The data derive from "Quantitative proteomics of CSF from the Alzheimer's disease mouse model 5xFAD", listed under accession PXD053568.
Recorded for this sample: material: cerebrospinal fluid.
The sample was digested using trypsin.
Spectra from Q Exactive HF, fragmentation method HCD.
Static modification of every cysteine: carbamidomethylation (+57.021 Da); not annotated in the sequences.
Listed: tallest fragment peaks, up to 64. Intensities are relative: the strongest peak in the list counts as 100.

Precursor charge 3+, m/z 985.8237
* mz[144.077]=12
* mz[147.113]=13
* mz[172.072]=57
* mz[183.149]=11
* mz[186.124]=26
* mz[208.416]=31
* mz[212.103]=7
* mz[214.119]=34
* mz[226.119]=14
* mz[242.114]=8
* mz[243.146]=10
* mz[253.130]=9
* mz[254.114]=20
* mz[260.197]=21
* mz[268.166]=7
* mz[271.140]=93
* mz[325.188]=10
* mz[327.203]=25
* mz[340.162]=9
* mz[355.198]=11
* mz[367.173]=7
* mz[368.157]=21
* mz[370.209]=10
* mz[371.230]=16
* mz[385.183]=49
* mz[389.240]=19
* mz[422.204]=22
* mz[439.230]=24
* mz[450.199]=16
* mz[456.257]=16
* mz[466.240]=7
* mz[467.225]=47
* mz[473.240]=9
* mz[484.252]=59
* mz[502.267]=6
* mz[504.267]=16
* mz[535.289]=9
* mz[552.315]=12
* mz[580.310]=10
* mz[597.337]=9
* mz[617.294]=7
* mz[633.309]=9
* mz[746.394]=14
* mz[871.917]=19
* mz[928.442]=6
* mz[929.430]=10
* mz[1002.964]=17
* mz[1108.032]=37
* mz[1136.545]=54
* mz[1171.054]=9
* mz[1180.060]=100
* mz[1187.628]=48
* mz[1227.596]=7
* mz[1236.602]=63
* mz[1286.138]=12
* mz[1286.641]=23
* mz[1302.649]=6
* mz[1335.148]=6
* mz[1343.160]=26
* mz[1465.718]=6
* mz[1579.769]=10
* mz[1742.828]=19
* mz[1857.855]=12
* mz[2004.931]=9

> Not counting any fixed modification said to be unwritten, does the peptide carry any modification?
Reportable modification: yes; deamidation on N16.

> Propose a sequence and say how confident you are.
NGVNVISGPIFDYNYN[+0.9840]GLRDIEDEIK
Certainty: 0.99

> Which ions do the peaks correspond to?
1180.060 [y20^2], 271.140 [b3], 1236.602 [y21^2], 484.252 [b5], 172.072 [b2], 1136.545 [y19^2], 385.183 [b4], 1187.628 [y10], 467.225 [b5-17], 1108.032 [y18^2], 214.119 [internal VN], 186.124 [internal VN-28], 1343.160 [y23^2], 327.203 [internal NVI], 1286.641 [y22^2 iso1], 368.157 [b4-17], 260.197 [y2], 254.114 [b3-17], 389.240 [y3], 1742.828 [y14], 871.917 [y14^2], 1002.964 [y16^2], 371.230 [y3-18], 504.267 [y4], 456.257 [a5], 746.394 [y6], 147.113 [y1], 1857.855 [y15], 144.077 [a2], 1286.138 [y22^2], 355.198 [internal ISGP], 580.310 [b6-17], 243.146 [a3], 370.209 [internal GVNV], 929.430 [y15^2], 1579.769 [y13], 2004.931 [y16], 633.309 [y5], 253.130 [b3-18], 597.337 [b6], 473.240 [internal PIFD], 1171.054 [y20-18^2], 242.114 [internal SGP], 1227.596 [y21-18^2], 268.166 [internal GPI], 367.173 [b4-18], 466.240 [b5-18], 1302.649 [y11], 1465.718 [y12]

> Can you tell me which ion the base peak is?
mz=1180.060; ion=y20^2; description=the last 20 residues (SGPIFDYNYNGLRDIEDEIK), charge 2+

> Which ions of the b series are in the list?
b2, b3, b4, b5 and b6.